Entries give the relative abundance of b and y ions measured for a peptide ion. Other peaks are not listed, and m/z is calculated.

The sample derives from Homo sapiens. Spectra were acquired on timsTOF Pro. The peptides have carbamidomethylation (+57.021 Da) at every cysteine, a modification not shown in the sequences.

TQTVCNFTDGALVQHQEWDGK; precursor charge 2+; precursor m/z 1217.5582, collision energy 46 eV
331.161;876 = b3|430.230;584 = b4|505.241;404 = y4|590.260;292 = b5|634.283;797 = y5|704.303;954 = b6|
762.342;404 = y6|851.372;135 = b7|899.401;135 = y7|952.419;999 = b8|1027.459;719 = y8|1067.446;460 = b9|
1126.528;247 = y9|1195.505;112 = b11|1239.612;393 = y10|1367.670;258 = y12|1482.697;123 = y13|1535.716;135 = b14|
1672.775;595 = b15

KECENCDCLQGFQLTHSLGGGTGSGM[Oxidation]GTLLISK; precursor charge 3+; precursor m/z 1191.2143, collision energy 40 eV
234.145;583 = y2|347.229;785 = y3|460.313;785 = y4|547.218;630 = b4|573.397;619 = y5|697.760;547 = b11(2+)|
731.466;345 = y7|821.292;666 = b6|935.523;250 = y9|936.319;380 = b7|1010.919;630 = b16(2+)|1016.031;583 = y21(2+)|
1054.435;701 = b17(2+)|1079.577;238 = y11|1110.977;749 = b18(2+)|1139.488;999 = b19(2+)|1167.999;464 = b20(2+)|1237.646;523 = y13|
1238.647;488 = y25(2+)|1247.033;250 = b22(2+)|1318.662;606 = y26(2+)|1319.060;773 = b24(2+)|1337.492;119 = b10|1347.571;119 = b25(2+)|
1456.191;678 = y28(2+)|1464.773;357 = y16|1541.582;666 = b12|1669.640;274 = b13

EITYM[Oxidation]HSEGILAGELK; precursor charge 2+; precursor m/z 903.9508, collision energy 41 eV
243.134;577 = b2|260.197;643 = y2|344.182;980 = b3|389.239;461 = y3|446.261;999 = y4|507.245;346 = b4|
517.298;653 = y5|630.382;596 = y6|654.280;355 = b5|743.466;692 = y7|791.339;528 = b6|800.488;298 = y8|
878.371;394 = b7|929.530;250 = y9|1007.414;394 = b8|1016.562;96 = y10|1064.435;346 = b9|1153.621;643 = y11|
1177.519;480 = b10|1300.657;221 = y12|1547.705;346 = b14

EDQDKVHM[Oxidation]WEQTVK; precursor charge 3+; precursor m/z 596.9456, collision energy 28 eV
347.229;591 = y3|426.696;612 = b7(2+)|475.287;548 = y4|488.162;580 = b4|500.214;774 = b8(2+)|537.755;612 = y8(2+)|
587.290;719 = y9(2+)|604.330;601 = y5|616.257;398 = b5|651.337;516 = y10(2+)|708.851;719 = y11(2+)|721.804;516 = b11(2+)|
772.328;612 = b12(2+)|772.880;999 = y12(2+)|790.409;279 = y6|830.393;634 = y13(2+)|852.385;269 = b7|937.445;118 = y7

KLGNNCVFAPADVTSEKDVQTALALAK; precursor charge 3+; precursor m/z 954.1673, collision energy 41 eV
331.234;673 = y3|402.271;105 = y4|413.251;452 = b4|467.234;294 = b8(2+)|515.355;610 = y5|586.392;431 = y6|
644.311;799 = b12(2+)|687.440;252 = y7|737.909;610 = y14(2+)|744.369;442 = b14(2+)|786.393;305 = b7|787.443;547 = y15(2+)|
815.499;579 = y8|929.002;768 = y18(2+)|933.461;452 = b8|973.967;137 = b18(2+)|1004.498;999 = b9|1029.594;747 = y10|
1038.055;894 = y20(2+)|1087.531;704 = b20(2+)|1087.589;421 = y21(2+)|1138.055;284 = b21(2+)|1167.604;862 = y22(2+)|1172.588;852 = b11|
1230.115;757 = b23(2+)|1265.634;421 = b24(2+)|1281.647;452 = y24(2+)|1286.731;326 = y12|1287.615;284 = b12|1366.700;358 = y26(2+)|
1373.763;494 = y13

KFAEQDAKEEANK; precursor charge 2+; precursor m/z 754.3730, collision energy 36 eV
347.208;999 = b3|461.235;488 = y4|718.373;267 = y6|719.336;116 = b6|789.410;488 = y7|790.373;523 = b7|
1161.538;662 = y10|1176.553;279 = b10

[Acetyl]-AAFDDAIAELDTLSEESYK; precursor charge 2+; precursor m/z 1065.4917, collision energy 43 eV
332.160;316 = b3|397.208;305 = y3|447.187;326 = b4|526.251;290 = y4|562.214;606 = b5|633.251;999 = b6|
655.293;150 = y5|742.325;336 = y6|746.336;528 = b7|817.373;393 = b8|855.409;129 = y7|946.415;248 = b9|
956.457;228 = y8|1059.499;238 = b10|1071.484;212 = y9|1174.526;52 = b11|1184.568;135 = y10|1275.574;114 = b12|
1313.611;57 = y11|1384.648;217 = y12

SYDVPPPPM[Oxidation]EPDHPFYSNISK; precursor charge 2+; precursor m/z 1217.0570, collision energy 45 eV
366.130;909 = b3|465.198;717 = b4|548.304;948 = y5|562.251;589 = b5|659.304;640 = b6|711.367;679 = y6|
756.356;487 = b7|858.436;359 = y7|955.488;525 = y8|1092.547;999 = y9|1129.487;768 = b10|1207.574;577 = y10|
1341.567;282 = b12

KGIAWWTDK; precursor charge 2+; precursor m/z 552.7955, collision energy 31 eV
262.140;470 = y2|363.187;658 = y3|370.245;999 = b4|549.267;681 = y4|556.324;282 = b5|735.346;458 = y5|
742.404;635 = b6|806.383;270 = y6|919.467;517 = y7|958.478;517 = b8|976.489;329 = y8

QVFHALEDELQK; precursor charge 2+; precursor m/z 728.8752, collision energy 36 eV
275.171;970 = y2|388.255;999 = y3|583.299;705 = b5|761.368;911 = y6|874.452;691 = y7|940.452;147 = b8|
945.489;632 = y8|1069.495;191 = b9|1082.548;617 = y9|1229.616;367 = y10|1310.638;646 = b11

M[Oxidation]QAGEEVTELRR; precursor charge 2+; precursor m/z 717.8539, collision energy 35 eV
276.101;560 = b2|347.138;588 = b3|404.160;691 = b4|444.304;999 = y3|533.202;401 = b5|662.245;224 = b6|
674.394;625 = y5|761.313;364 = b7|773.463;906 = y6|902.505;560 = y7|991.404;625 = b9|1088.569;476 = y9|
1104.488;121 = b10

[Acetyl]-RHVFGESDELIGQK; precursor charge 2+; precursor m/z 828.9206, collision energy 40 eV
275.171;716 = y2|332.193;844 = y3|336.178;500 = b2|435.246;351 = b3|445.277;985 = y4|558.361;412 = y5|
582.315;351 = b4|639.336;223 = b5|687.404;999 = y6|768.379;446 = b6|802.430;344 = y7|855.411;338 = b7|
889.463;209 = y8|970.438;182 = b8|1075.527;155 = y10|1099.480;283 = b9|1212.564;452 = b10|1222.595;67 = y11|
1325.648;67 = b11